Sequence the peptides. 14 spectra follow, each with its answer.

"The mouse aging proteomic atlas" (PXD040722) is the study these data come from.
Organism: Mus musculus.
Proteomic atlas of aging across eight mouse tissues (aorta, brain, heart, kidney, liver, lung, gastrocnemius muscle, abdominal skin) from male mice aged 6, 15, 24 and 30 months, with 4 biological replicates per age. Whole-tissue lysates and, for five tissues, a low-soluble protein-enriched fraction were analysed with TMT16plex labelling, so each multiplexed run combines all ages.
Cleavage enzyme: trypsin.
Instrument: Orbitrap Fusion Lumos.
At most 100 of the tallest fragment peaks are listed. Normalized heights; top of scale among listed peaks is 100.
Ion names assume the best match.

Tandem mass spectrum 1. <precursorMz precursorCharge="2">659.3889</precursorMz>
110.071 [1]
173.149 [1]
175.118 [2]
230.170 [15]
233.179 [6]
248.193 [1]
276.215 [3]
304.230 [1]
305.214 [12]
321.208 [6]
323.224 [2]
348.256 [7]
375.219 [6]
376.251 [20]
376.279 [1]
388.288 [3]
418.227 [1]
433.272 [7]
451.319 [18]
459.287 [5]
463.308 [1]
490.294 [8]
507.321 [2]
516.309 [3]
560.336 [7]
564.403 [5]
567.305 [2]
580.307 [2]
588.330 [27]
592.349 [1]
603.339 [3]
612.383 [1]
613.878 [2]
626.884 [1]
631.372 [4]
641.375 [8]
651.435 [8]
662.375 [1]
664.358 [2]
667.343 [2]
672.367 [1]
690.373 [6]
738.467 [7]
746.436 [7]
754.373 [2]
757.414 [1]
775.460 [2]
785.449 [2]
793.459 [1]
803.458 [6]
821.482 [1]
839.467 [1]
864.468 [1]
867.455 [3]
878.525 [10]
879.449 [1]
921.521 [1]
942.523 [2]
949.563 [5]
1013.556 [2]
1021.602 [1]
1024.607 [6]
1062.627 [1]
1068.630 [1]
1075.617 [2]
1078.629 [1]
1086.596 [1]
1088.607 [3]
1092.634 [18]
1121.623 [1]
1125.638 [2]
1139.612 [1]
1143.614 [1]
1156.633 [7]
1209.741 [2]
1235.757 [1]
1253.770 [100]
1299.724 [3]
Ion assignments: 376.251 b1; 451.319 y1; 305.214 cleaved tag; 878.525 y6-CH4SO; 651.435 y3; 433.272 b2; 738.467 y4; 348.256 a1; 803.458 b6-CH4SO; 690.373 b5-CH4SO; 564.403 y2; 603.339 b4-CH4SO; 867.455 b6; 516.309 b3-CH4SO; 942.523 y6; 754.373 b5; 580.307 b3; 667.343 b4
Leading candidate: [+304.2071]-AGM[+15.9949]SSLK[+304.2071] (prob. 0.99)
Protein match: T-complex protein 1 subunit zeta (Cct6a, P80317)

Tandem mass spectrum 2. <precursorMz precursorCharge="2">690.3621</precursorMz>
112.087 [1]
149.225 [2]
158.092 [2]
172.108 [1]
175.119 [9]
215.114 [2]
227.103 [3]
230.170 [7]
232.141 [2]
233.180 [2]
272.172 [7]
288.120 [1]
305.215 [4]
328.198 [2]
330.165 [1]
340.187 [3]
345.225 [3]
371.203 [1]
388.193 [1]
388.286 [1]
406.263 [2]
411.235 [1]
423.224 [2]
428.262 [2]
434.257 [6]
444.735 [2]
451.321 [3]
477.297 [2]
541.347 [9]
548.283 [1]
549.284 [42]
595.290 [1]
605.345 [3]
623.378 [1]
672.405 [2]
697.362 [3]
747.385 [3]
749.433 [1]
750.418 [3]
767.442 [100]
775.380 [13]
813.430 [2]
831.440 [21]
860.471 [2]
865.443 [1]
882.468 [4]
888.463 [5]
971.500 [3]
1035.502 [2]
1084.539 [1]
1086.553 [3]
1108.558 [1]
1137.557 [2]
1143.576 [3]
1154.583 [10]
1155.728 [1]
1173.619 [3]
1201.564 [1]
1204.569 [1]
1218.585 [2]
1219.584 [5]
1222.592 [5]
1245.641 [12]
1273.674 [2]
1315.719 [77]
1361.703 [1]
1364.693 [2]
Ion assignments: 767.442 y7-CH4SO; 549.284 b2; 831.440 y7; 775.380 b4; 541.347 y5-CH4SO; 175.119 y1; 434.257 b1; 888.463 b5; 305.215 cleaved tag; 882.468 y8-CH4SO; 345.225 y3; 971.500 b6-CH4SO; 605.345 y5; 747.385 a4; 340.187 internal PEL; 232.141 y2; 1035.502 b6; 428.262 y4-CH4SO; 328.198 y3-NH3; 215.114 y2-NH3; 158.092 y1-NH3; 813.430 y7-H2O; 860.471 a5; 406.263 a1; 112.087 imm(R-NH3)
Leading candidate: [+304.2071]-EDPELM[+15.9949]LGR (prob. 0.99)
Protein match: Serine/threonine-protein kinase mTOR (Mtor, Q9JLN9)

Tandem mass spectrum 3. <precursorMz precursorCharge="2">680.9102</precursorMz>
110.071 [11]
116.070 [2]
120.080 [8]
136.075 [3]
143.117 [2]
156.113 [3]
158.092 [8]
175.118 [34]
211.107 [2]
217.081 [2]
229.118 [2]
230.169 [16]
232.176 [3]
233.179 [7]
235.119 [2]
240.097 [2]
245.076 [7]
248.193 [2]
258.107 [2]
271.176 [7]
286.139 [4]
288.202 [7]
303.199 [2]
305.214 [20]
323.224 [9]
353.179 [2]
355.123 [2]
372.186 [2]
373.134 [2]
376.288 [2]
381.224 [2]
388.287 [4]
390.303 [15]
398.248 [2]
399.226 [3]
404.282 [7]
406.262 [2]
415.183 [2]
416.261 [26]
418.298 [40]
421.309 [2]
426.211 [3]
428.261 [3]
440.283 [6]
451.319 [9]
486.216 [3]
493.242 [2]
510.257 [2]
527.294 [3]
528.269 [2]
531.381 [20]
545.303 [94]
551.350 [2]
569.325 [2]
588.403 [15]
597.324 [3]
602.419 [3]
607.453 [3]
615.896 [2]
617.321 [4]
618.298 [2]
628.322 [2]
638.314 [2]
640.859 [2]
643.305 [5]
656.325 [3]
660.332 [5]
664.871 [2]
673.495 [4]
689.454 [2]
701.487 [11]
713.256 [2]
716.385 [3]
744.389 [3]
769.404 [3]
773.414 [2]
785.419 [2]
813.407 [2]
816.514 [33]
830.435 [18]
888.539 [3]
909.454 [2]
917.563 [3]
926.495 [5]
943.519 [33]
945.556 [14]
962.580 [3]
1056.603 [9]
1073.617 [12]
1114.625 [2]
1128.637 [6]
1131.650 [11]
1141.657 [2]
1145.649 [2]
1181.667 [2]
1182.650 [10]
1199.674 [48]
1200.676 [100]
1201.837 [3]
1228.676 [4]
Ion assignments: 545.303 y4; 418.298 b1; 175.118 y1; 816.514 b5; 943.519 y8; 416.261 y3; 531.381 b2; 305.214 cleaved tag; 830.435 y7; 588.403 b3; 390.303 a1; 945.556 b6; 1073.617 b7; 701.487 b4; 158.092 y1-NH3; 271.176 y2-NH3; 245.076 internal DE; 288.202 y2; 660.332 y5; 926.495 y8-NH3; 643.305 y5-NH3; 673.495 a4; 286.139 internal GLD; 527.294 y4-H2O; 486.216 internal LDEQ; 399.226 internal LGLD; 917.563 a6; 773.414 y6; 229.118 internal LD; 398.248 y3-H2O; 258.107 internal EQ; 373.134 internal DEQ; 813.407 y7-NH3; 415.183 internal GLDE; 355.123 internal DEQ-H2O; 217.081 internal DE-CO; 240.097 internal EQ-H2O
Leading candidate: [+304.2071]-LLGLDEQLR (prob. 0.99)
Protein match: Protein ITPRID2 (Itprid2, Q922B9)

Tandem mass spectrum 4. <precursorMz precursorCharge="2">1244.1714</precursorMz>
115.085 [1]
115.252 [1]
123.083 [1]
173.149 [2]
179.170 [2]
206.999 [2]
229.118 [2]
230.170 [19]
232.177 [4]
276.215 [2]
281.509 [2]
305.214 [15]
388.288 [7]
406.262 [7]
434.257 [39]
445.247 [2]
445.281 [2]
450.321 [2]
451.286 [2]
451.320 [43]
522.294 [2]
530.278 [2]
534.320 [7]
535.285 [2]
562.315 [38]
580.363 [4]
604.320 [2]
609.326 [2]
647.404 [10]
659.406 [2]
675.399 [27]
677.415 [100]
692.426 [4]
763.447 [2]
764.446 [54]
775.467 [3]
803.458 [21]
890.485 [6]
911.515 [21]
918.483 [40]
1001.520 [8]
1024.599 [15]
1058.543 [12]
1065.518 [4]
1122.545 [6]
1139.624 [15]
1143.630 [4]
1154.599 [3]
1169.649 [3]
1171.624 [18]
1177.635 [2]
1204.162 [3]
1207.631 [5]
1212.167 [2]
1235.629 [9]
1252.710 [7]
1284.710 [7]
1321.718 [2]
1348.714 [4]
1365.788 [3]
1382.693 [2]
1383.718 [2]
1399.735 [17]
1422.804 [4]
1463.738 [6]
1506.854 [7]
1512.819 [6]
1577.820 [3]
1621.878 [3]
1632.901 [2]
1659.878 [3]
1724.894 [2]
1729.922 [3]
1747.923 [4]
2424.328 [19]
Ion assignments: 677.415 y3; 764.446 y4; 451.320 y1; 918.483 b5; 434.257 b1; 562.315 b2; 675.399 b3; 803.458 b4; 911.515 y5; 1171.624 b8-CH4SO; 1399.735 b10-CH4SO; 1139.624 y7; 305.214 cleaved tag; 1024.599 y6; 1058.543 b7-CH4SO; 647.404 a3; 1235.629 b8; 1001.520 b6-CH4SO; 406.262 a1; 1284.710 b9-CH4SO; 534.320 a2; 1252.710 y8; 1463.738 b10; 1122.545 b7; 1512.819 b11-CH4SO; 890.485 a5; 1207.631 a8; 580.363 y2; 1348.714 b9; 1422.804 y10; 1065.518 b6; 775.467 a4; 1365.788 y9; 659.406 y3-H2O; 1212.167 parent-CH4SO^2+; 445.247 internal LFSP; 229.118 internal ID
Leading candidate: [+304.2071]-EQLQDM[+15.9949]GLIDLFSPEK[+304.2071] (prob. 0.99)
Protein match: Antithrombin-III (Serpinc1, P32261)

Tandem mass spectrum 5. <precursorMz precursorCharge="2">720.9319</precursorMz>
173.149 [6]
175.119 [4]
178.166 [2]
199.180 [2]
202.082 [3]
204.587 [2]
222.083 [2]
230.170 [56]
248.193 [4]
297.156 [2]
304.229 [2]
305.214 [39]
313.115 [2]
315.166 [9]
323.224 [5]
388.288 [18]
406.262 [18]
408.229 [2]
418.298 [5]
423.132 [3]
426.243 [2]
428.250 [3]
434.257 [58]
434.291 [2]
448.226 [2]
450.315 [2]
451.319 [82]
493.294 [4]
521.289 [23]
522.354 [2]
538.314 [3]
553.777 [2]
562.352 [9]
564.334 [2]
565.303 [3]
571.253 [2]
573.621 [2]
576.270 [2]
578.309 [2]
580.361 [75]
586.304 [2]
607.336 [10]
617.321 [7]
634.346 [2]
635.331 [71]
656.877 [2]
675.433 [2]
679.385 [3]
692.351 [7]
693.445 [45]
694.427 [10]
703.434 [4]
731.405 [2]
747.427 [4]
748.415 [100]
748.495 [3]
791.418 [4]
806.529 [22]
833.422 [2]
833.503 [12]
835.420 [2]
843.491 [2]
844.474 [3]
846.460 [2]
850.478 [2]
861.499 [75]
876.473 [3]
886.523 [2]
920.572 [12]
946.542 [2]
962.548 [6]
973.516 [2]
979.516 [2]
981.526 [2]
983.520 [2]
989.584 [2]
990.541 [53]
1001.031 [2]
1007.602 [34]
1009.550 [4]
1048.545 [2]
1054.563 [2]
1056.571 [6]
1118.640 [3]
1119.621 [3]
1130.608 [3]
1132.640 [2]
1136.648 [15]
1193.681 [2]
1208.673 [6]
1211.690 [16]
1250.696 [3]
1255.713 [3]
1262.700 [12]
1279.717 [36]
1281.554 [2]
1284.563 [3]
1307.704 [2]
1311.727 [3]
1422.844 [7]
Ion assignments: 748.415 b4; 451.319 y1; 580.361 y2; 861.499 b5; 635.331 b3; 434.257 b1; 990.541 b6; 693.445 y3; 305.214 cleaved tag; 1007.602 y6; 521.289 b2; 806.529 y4; 406.262 a1; 833.503 a5; 920.572 y5; 607.336 a3; 562.352 y2-H2O; 315.166 internal SNL; 617.321 b3-H2O; 962.548 a6; 493.294 a2; 202.082 internal SN; 428.250 internal SNLI; 844.474 b5-NH3; 973.516 b6-NH3; 434.291 y1-NH3; 843.491 b5-H2O; 989.584 y6-H2O; 675.433 y3-H2O; 297.156 internal SNL-H2O
Leading candidate: [+304.2071]-ESNLIEK[+304.2071] (prob. 0.99)
Protein match: Metaxin (Mtx3, D3YTP3)

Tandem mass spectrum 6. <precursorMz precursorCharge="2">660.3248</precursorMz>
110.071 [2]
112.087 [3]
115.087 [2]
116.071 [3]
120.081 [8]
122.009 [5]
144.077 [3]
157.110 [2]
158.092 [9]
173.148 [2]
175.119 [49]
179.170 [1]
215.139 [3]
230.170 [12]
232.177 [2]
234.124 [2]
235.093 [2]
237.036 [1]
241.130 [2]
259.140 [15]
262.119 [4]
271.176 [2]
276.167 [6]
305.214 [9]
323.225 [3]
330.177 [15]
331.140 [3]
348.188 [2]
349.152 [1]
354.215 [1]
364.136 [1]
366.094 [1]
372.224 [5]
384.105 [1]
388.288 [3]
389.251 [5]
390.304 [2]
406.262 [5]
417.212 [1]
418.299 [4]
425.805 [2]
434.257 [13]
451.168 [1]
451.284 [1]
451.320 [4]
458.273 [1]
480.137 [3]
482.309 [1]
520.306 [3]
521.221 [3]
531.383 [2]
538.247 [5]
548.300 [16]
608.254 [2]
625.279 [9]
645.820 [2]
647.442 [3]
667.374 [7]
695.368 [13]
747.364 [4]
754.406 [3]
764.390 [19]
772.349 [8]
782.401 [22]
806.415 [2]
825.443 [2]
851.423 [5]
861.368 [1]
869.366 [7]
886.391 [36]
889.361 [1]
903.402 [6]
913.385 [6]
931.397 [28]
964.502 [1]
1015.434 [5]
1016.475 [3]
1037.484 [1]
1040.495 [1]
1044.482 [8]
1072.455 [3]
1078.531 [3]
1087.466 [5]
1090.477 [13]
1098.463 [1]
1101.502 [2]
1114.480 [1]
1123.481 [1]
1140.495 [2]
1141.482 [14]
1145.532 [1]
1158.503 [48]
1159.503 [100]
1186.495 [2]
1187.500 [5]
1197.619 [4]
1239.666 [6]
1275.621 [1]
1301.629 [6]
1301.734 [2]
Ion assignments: 175.119 y1; 886.391 y7; 931.397 b5; 782.401 b4; 764.390 b4-H2O; 548.300 b2; 259.140 y2-NH3; 434.257 b1; 695.368 b3; 158.092 y1-NH3; 305.214 cleaved tag; 625.279 y5; 120.081 imm(F); 1044.482 b6; 772.349 y6; 667.374 a3; 869.366 y7-NH3; 276.167 y2; 913.385 b5-H2O; 903.402 a5; 538.247 y4; 389.251 y3; 372.224 y3-NH3; 406.262 a1; 262.119 internal NF; 112.087 imm(R-NH3); 521.221 y4-NH3; 215.139 internal LT; 754.406 a4; 331.140 internal NFS-H2O; 520.306 a2; 608.254 y5-NH3; 234.124 internal NF-CO; 157.110 y1-H2O; 349.152 internal NFS; 1145.532 b7; 451.168 internal SC[+45.9877]LT; 364.136 internal C[+45.9877]LT; 384.105 internal FSC[+45.9877]; 237.036 internal SC[+45.9877]; 366.094 internal FSC[+45.9877]-H2O
Leading candidate: [+304.2071]-ENFSC[+45.9877]LTR (prob. 0.90)
Protein match: Malate dehydrogenase, cytoplasmic (Mdh1, P14152)

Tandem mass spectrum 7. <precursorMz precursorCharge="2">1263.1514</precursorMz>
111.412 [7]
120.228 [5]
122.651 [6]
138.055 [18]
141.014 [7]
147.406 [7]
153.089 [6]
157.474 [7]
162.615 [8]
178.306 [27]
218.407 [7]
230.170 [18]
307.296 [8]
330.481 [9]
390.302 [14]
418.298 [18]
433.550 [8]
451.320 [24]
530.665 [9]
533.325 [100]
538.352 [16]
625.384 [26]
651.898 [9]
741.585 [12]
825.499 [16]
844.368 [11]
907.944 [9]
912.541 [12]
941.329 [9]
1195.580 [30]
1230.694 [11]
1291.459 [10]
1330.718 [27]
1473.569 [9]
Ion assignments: 533.325 b2; 1195.580 b8; 1330.718 y10; 625.384 y3; 451.320 y1; 418.298 b1; 825.499 y5; 538.352 y2; 390.302 a1; 912.541 y6
Leading candidate: [+304.2071]-LDPFESSDPFSSSSISSK[+304.2071] (prob. 0.90)
Protein match: Epidermal growth factor receptor substrate 15-like 1 (Eps15l1, Q60902)

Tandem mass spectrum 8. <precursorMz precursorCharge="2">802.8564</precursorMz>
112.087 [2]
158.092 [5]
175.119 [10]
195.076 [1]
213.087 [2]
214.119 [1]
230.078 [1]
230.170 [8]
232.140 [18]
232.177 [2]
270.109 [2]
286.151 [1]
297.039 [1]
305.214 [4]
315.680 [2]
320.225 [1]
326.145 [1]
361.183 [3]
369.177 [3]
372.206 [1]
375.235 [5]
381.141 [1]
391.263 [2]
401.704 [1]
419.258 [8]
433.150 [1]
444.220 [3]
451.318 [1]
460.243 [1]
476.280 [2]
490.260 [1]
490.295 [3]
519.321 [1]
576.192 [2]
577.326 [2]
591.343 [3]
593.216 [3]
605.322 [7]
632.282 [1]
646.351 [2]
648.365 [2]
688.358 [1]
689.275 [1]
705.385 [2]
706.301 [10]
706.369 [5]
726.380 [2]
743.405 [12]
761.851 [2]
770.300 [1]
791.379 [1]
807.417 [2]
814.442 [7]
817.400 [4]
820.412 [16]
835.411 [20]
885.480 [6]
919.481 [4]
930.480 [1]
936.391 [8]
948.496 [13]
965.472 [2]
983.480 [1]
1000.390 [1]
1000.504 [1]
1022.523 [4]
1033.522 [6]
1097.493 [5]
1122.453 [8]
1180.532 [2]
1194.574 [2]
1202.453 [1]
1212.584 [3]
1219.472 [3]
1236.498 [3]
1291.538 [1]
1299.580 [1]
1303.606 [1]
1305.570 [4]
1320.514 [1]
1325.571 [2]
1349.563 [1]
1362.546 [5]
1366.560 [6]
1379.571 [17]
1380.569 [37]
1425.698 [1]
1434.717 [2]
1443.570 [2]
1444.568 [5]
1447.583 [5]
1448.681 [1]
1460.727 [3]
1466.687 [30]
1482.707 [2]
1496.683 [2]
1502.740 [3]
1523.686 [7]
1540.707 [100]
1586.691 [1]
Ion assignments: 835.411 b5; 232.140 y2; 948.496 b6; 175.119 y1; 706.301 y6-CH4SO; 936.391 y8-CH4SO; 1122.453 y10-CH4SO; 419.258 b1; 605.322 b3; 1097.493 b7; 706.369 b4; 158.092 y1-NH3; 305.214 cleaved tag; 817.400 b5-H2O; 361.183 y3; 593.216 y5-CH4SO; 444.220 y4-CH4SO; 1180.532 b8-CH4SO; 476.280 b2; 391.263 a1; 112.087 imm(R-NH3); 807.417 a5; 577.326 a3; 770.300 y6; 688.358 b4-H2O; 1000.390 y8; 930.480 b6-H2O
Leading candidate: [+304.2071]-NGETELC[+45.9877]M[+15.9949]EGR (prob. 0.90)
Protein match: Activator of 90 kDa heat shock protein ATPase homolog 1 (Ahsa1, Q8BK64)

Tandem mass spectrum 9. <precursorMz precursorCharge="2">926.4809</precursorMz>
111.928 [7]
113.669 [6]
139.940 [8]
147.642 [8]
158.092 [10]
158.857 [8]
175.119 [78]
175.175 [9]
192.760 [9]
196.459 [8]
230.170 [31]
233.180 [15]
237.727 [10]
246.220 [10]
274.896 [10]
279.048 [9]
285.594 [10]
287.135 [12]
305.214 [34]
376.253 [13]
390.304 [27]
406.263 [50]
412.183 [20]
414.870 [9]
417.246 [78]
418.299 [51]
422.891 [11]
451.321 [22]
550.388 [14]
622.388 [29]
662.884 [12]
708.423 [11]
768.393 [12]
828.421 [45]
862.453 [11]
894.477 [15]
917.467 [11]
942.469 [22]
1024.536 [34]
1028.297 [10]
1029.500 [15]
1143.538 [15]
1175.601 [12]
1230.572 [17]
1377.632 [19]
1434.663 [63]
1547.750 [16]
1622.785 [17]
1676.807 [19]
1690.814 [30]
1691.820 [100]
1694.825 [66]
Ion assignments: 175.119 y1; 417.246 y3; 1434.663 y13; 418.299 b1; 828.421 y7; 305.214 cleaved tag; 1024.536 b7; 622.388 b3; 390.304 a1; 942.469 y8; 412.183 internal PAQD; 1377.632 y12; 1230.572 y11; 1143.538 y10; 1029.500 y9; 1175.601 b9-NH3; 287.135 y2-NH3; 917.467 parent-H2O^2+; 158.092 y1-NH3
Leading candidate: [+304.2071]-LGFSNSNPAQDLER (prob. 0.99)
Protein match: Engulfment and cell motility protein 3 (Elmo3, Q8BYZ7)

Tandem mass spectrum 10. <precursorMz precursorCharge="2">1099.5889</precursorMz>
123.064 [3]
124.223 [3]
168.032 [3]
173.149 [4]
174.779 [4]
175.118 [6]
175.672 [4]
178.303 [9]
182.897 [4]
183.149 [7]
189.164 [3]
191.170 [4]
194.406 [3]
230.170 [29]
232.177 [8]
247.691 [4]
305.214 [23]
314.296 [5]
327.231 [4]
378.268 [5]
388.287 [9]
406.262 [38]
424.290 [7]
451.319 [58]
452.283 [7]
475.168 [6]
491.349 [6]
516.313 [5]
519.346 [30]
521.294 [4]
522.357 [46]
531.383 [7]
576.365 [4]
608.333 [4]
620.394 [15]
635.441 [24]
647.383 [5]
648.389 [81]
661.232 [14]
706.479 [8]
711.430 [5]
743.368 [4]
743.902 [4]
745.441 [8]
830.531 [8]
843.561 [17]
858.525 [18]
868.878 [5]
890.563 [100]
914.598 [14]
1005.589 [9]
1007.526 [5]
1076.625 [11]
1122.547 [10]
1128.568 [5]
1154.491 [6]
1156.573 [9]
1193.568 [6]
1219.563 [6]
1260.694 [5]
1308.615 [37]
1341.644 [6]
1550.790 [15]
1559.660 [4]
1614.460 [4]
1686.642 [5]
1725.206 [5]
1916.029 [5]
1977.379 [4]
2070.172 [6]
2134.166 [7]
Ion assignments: 890.563 y6; 648.389 b3; 451.319 y1; 522.357 y2; 406.262 b1; 1308.615 b9; 519.346 b2; 635.441 y3; 305.214 cleaved tag; 858.525 b5; 620.394 a3; 1550.790 y12; 661.232 internal PIC[+45.9877]DAD; 1076.625 y8; 1122.547 b7; 1005.589 y7; 745.441 b4; 830.531 a5; 706.479 y4; 475.168 internal PIC[+45.9877]D; 491.349 a2; 378.268 a1; 1007.526 b6
Leading candidate: [+304.2071]-TLEPIC[+45.9877]DADPSALAK[+304.2071] (prob. 0.90)
Protein match: RNA-binding protein 26 (Rbm26, Q6NZN0)

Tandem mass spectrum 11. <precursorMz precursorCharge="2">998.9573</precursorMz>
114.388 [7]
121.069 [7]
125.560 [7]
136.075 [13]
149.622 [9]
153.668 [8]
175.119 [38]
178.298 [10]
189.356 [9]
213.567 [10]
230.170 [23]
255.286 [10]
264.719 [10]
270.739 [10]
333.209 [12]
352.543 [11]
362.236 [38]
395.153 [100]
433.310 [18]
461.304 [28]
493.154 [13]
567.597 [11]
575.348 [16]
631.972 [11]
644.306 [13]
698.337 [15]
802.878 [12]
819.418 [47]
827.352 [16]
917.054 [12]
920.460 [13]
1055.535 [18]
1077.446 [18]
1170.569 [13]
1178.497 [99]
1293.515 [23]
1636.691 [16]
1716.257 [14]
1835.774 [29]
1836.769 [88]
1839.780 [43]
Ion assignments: 395.153 y3; 1178.497 y10; 819.418 b5; 362.236 b1; 175.119 y1; 461.304 b2; 1293.515 y11; 1077.446 y9; 433.310 a2; 827.352 y7; 575.348 b3; 136.075 imm(Y); 1170.569 b8; 493.154 y4-NH3; 920.460 b6
Leading candidate: [+304.2071]-GVNEDTYSGFLDC[+45.9877]AR (prob. 0.90)
Protein match: Mitochondrial glutamate carrier 1 (Slc25a22, Q9D6M3)

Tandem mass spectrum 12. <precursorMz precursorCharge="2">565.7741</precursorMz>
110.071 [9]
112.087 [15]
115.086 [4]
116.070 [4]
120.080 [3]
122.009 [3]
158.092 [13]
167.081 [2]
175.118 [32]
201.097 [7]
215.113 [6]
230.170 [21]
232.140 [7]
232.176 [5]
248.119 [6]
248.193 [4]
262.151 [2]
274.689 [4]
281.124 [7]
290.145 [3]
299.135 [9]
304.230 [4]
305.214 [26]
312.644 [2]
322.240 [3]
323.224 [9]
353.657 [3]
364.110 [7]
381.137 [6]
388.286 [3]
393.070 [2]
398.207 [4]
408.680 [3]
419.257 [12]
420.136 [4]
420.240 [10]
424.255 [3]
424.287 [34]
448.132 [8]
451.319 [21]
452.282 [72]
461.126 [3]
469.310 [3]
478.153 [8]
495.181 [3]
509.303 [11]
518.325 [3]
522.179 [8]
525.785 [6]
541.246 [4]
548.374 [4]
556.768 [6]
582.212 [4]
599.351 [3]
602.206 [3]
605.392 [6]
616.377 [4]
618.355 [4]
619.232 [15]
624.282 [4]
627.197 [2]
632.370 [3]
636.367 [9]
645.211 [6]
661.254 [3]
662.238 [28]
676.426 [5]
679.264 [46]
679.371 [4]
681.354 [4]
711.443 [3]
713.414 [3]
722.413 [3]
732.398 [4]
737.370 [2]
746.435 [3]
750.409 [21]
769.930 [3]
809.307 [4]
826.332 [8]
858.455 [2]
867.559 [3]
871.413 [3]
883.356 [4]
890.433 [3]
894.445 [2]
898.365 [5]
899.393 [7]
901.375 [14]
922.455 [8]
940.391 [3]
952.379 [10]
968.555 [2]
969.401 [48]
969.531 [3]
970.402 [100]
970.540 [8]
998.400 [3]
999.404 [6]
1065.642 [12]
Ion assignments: 452.282 b1; 679.264 y6; 424.287 a1; 175.118 y1; 662.238 y6-NH3; 305.214 cleaved tag; 750.409 b4; 112.087 imm(R-NH3); 158.092 y1-NH3; 636.367 b3; 299.135 internal PSN; 478.153 y4-NH3; 448.132 internal PSNC[+45.9877]; 232.140 y2; 364.110 y3-NH3; 281.124 internal PSN-H2O; 215.113 y2-NH3; 556.768 parent-H2O^2+; 381.137 y3; 618.355 b3-H2O; 582.212 y5; 732.398 b4-H2O; 722.413 a4; 495.181 y4; 120.080 imm(F); 661.254 y6-H2O
Leading candidate: [+304.2071]-FPSNC[+45.9877]GR (prob. 0.90)
Protein match: Phosphorylase b kinase regulatory subunit beta (Phkb, Q7TSH2)

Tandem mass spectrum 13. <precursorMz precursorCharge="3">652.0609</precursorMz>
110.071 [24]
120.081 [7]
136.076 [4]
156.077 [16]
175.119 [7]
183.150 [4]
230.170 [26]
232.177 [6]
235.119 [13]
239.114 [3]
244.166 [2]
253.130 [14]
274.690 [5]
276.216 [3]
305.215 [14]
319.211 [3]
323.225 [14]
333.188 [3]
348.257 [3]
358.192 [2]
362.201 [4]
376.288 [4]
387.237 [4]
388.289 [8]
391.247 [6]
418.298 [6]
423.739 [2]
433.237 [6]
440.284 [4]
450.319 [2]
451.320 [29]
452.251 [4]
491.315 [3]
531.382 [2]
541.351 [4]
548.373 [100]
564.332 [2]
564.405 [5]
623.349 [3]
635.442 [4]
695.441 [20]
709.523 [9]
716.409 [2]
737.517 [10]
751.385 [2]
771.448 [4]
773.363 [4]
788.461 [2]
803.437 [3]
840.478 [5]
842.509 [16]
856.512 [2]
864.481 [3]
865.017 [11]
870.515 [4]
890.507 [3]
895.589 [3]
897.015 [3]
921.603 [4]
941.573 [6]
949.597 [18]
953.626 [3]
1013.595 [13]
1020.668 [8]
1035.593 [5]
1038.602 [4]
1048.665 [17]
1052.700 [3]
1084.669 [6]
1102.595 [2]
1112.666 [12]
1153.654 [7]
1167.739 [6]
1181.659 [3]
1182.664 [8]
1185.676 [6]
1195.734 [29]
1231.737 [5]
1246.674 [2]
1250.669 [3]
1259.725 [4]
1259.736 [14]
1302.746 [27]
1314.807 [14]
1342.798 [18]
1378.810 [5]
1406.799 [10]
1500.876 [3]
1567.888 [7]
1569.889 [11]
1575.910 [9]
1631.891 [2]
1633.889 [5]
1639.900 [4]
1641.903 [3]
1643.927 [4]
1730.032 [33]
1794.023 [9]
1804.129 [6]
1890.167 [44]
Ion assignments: 548.373 y2; 1195.734 b5-CH4SO; 451.320 y1; 695.441 y3; 949.597 b3-CH4SO; 1342.798 b6-CH4SO; 1048.665 b4-CH4SO; 842.509 y4; 1259.736 b5; 305.215 cleaved tag; 1013.595 b3; 1112.666 b4; 737.517 b1; 1406.799 b6; 709.523 a1; 120.081 imm(F); 1153.654 y7-CH4SO; 941.573 y5; 1084.669 a4; 1378.810 a6; 274.690 y2^2+; 1231.737 a5
Leading candidate: [+304.2071]-K[+304.2071]M[+15.9949]EVFFPK[+304.2071] (prob. 0.99)
Protein match: Protein Z-dependent protease inhibitor (Serpina10, Q8R121)

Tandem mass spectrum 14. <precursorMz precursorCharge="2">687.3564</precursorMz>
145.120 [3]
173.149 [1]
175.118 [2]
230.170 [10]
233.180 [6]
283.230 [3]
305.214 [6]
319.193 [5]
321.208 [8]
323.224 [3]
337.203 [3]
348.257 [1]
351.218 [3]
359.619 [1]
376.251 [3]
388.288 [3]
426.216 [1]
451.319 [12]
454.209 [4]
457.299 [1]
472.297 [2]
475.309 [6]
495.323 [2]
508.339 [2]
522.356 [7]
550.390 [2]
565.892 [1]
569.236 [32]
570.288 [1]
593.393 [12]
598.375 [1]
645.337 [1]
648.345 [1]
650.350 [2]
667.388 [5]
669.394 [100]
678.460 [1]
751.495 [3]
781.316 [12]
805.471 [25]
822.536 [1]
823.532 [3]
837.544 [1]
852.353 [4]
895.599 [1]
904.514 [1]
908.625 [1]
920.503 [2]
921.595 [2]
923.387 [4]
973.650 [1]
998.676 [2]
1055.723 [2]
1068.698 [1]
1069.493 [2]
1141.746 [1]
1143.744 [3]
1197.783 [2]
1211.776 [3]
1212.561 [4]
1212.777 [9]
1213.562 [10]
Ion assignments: 569.236 b2; 805.471 y5; 451.319 y1; 593.393 y3; 781.316 b4; 522.356 y2; 305.214 cleaved tag; 923.387 b6; 454.209 b1; 852.353 b5; 920.503 y6; 426.216 a1
Leading candidate: [+304.2071]-C[+45.9877]DPDAAK[+304.2071] (prob. 0.90)
Protein match: Inorganic pyrophosphatase (Ppa1, Q9D819)